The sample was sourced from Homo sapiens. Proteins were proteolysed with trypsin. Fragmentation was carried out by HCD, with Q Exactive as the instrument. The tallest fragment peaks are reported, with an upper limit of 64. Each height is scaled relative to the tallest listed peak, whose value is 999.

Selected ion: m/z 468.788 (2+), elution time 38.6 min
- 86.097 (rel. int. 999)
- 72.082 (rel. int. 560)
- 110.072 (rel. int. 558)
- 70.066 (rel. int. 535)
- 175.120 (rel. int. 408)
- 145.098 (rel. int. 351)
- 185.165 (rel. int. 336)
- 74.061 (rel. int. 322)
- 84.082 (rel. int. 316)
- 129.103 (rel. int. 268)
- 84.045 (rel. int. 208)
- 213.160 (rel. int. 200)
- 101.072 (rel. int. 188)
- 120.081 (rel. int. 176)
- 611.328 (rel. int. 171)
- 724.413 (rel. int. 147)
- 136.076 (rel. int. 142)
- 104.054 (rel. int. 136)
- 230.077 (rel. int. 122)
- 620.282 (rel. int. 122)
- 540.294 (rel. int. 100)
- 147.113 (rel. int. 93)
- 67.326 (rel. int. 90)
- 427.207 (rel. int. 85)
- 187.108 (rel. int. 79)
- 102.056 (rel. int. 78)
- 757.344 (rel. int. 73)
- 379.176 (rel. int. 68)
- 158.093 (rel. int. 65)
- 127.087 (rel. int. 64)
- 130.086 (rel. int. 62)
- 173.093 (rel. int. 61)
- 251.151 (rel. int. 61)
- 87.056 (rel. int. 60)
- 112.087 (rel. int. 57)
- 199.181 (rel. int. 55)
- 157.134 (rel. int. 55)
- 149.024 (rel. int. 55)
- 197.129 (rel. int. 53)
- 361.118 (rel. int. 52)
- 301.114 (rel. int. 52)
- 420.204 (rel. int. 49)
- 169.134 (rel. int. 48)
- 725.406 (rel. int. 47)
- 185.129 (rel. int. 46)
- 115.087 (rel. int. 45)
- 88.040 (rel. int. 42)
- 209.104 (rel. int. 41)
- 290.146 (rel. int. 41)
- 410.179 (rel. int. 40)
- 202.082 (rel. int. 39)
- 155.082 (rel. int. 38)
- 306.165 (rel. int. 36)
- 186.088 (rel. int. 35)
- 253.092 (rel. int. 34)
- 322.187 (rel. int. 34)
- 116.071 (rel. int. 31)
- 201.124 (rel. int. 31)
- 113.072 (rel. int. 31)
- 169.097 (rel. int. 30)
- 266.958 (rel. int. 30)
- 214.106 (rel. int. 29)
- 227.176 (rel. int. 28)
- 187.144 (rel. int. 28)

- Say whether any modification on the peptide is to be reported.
  No, nothing to report.

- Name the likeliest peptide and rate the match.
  {"VLLALHDR": 0.99}

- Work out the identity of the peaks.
  m/z 175.120: y1 +R
m/z 290.146: y2 +D
m/z 427.207: y3 +H
m/z 540.294: y4 +L
m/z 611.328: y5 +A
m/z 306.165: y5 2+
m/z 724.413: y6 +L
m/z 213.160: b2 +VL
m/z 158.093: y1-NH3
m/z 410.179: y3-NH3
m/z 185.165: a2
m/z 157.134: int LA-CO
m/z 185.129: int LA
m/z 199.181: int LL-CO
m/z 227.176: int LL
m/z 251.151: int LH
m/z 253.092: int HD
m/z 322.187: int ALH
m/z 72.082: Imm-V
m/z 86.097: Imm-L/I
m/z 88.040: Imm-D
m/z 110.072: Imm-H
m/z 112.087: Imm-R-NH3